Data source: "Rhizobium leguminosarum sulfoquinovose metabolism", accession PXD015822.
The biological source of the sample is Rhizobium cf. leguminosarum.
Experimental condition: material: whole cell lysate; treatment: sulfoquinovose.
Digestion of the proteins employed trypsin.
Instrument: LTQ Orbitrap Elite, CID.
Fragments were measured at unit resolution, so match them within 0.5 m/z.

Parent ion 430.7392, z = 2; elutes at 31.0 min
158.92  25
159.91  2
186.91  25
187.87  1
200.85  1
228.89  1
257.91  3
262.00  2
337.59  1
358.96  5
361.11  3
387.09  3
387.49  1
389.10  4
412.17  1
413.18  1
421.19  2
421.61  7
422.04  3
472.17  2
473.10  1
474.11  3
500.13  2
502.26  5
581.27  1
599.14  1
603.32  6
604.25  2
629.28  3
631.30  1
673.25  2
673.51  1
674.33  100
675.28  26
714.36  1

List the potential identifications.
* SVAELVDK (confidence 0.99)

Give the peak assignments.
158.92 (a2) | 186.91 (b2) | 257.91 (b3) | 262.00 (y2) | 361.11 (y3) | 387.09 (b4) | 421.61 (parent-H2O++) | 474.11 (y4) | 603.32 (y5) | 604.25 (y5 isotope) | 674.33 (y6) | 675.28 (y6 isotope)

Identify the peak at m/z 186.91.
The peak at m/z 186.91 belongs to b2, i.e. the first 2 residues (SV), charge 1+.

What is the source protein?
Electron transfer flavoprotein subunit beta (GGE16_004020, A0AAE2MMS3, Rhizobium leguminosarum), residues 234 to 241 (other genes whose proteins hold it: 4).

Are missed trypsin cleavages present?
There are none.